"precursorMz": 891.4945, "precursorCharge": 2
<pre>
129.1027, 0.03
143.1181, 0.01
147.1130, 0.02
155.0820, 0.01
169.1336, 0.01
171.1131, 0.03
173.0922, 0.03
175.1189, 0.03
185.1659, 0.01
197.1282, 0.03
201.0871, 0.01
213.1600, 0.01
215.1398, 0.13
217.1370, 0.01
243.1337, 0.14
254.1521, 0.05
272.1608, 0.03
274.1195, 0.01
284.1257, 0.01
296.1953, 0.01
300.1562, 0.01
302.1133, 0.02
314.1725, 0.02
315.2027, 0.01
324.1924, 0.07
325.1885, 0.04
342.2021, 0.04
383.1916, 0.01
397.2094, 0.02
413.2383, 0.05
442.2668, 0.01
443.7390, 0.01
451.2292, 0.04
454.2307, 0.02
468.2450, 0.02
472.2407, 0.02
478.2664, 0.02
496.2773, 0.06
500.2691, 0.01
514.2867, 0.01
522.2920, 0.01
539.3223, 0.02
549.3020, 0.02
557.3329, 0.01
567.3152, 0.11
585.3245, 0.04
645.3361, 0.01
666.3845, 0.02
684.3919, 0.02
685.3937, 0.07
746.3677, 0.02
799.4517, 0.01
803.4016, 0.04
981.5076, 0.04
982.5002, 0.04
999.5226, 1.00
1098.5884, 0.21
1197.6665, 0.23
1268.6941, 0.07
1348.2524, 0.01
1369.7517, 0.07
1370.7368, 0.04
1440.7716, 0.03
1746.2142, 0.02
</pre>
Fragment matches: y1 at 175.1189, y7 at 645.3361, y9 at 803.4016, y11 at 999.5226, y11++ at 500.2691, y12 at 1098.5884, y13 at 1197.6665, y14 at 1268.6941, y15 at 1369.7517, y16 at 1440.7716, b2 at 243.1337, b3 at 342.2021, b4 at 413.2383, b5 at 514.2867, b6 at 585.3245, b7 at 684.3919, y11-H2O at 981.5076, y11-NH3 at 982.5002, b3-H2O at 324.1924, b5-H2O at 496.2773, b6-H2O at 567.3152, b7-H2O at 666.3845, a2 at 215.1398, a6 at 557.3329, internal VA-CO at 143.1181, internal GP at 155.0820, internal VP-CO at 169.1336, internal VA at 171.1131, internal AT at 173.0922, internal IV-CO at 185.1659, internal VP at 197.1282, internal IV at 213.1600, internal PVG at 254.1521, internal VAT at 272.1608, internal VVP at 296.1953
Candidates, best first: {"EIVATAVVPVGTGTSGPAR": "99%"}
Mods: none
Molecular formula: C77H132N22O26
Bond coverage: 10 of 18
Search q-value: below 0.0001
Source protein: ATPase BadF/BadG/BcrA/BcrD type domain-containing protein (HMPREF9195_01435, A0AA87TER3)
Measured neutral mass: 1780.974 Da
Stretches of unproven order: E1-I2, P9-V10, G11-T12, G13-A18

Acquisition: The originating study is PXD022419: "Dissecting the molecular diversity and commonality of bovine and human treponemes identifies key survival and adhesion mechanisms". Recorded for this sample: material: cell pellet. For digestion, trypsin was used. The instrument was Q Exactive.